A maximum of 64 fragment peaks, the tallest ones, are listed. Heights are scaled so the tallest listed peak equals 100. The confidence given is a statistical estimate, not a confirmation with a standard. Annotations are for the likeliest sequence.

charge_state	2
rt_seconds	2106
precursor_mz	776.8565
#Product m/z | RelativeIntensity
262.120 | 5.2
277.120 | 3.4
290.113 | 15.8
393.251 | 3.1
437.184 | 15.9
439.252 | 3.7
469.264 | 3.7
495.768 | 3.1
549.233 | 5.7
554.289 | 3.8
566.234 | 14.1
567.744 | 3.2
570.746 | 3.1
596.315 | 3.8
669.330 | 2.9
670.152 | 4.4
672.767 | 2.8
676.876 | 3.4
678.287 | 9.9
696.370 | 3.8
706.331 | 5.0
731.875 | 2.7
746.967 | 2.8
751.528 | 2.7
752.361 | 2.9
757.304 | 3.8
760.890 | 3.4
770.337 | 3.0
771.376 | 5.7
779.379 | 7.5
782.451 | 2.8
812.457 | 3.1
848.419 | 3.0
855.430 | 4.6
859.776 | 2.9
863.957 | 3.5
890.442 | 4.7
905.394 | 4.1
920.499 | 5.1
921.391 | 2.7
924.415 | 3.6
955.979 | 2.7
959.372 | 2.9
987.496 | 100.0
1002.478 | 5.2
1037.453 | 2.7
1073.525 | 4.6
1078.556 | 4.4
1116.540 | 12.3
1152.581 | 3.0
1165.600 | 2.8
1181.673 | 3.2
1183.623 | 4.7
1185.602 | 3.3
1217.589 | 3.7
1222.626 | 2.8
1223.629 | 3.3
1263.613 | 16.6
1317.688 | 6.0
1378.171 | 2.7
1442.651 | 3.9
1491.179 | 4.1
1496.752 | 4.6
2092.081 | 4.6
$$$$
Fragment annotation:
678.287	y5
890.442	y7 +LV
987.496	y8 +P
1116.540	y9 +E
1263.613	y10 +F
290.113	b2 +SW[Oxidation]
437.184	b3 +F
566.234	b4 +E
262.120	a2
277.120	internal FE
Top candidate: SW[Oxidation]FEPLVEDMQR - 40%

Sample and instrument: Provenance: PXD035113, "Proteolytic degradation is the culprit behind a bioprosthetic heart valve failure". Organism of origin: Homo sapiens. Protein digestion was performed with trypsin. MS/MS acquired on maXis.